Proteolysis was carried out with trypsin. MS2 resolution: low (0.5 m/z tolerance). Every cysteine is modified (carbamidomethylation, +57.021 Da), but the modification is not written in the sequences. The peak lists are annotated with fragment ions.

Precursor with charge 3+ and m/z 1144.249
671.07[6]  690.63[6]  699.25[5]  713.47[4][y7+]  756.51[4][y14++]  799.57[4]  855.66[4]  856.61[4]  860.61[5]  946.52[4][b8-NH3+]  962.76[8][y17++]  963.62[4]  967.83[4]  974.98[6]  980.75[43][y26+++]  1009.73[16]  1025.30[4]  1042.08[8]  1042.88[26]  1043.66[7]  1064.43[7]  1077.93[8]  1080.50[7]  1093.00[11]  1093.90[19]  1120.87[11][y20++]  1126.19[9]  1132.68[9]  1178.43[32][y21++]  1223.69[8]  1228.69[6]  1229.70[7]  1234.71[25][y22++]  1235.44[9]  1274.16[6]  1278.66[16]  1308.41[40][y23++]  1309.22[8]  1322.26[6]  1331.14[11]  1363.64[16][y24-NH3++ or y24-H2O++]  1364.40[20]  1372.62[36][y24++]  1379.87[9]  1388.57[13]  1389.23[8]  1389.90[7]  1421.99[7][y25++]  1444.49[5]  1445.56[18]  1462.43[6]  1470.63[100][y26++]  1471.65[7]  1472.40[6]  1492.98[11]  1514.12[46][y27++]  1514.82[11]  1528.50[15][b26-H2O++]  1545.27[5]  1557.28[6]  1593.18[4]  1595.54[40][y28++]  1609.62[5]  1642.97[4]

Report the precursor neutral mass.
Evaluating 3 × (m/z − 1.00728) gives 3429.725 Da.

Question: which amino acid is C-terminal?
K, that is, lysine.

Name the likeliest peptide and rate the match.
QLYSPVQFINSTEWLIDQGVDHFIEIGPGK
Reliability: 99%